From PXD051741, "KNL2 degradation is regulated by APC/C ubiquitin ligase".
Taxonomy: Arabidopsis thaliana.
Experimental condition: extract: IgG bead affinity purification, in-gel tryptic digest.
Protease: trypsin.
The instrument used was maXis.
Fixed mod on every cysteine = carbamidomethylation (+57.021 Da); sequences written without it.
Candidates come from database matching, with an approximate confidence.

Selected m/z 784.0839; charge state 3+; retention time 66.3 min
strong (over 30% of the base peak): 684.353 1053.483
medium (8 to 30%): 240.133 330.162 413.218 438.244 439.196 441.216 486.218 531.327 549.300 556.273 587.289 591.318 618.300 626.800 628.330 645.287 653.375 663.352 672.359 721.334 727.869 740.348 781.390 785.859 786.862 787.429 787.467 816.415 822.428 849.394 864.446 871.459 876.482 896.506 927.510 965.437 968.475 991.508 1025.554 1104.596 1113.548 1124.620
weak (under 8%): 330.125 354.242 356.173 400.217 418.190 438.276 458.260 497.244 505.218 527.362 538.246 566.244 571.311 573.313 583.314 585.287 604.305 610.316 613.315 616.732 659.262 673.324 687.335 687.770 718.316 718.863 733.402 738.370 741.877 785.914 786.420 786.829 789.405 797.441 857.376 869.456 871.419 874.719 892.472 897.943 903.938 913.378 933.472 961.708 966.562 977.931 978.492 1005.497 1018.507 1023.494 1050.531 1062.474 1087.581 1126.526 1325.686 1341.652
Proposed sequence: IANETVELQDLVEIVPEPVDK
Estimated confidence: fairly high, 90%
PTMs: none
Chemical formula: C104H172N24O37
Monoisotopic mass: 2349.2315 Da
Precursor mass error: -0.7 ppm
Observed mass: 2349.230 Da
Peak labels:
y4 458.260
ELQD internal 486.218
b6-H2O 610.316
b6 628.330
y6 684.353
b7-NH3 740.348
y14(2+) 797.441
y8 896.506
y9 1025.554
b10 1113.548
y10 1124.620
b12 1325.686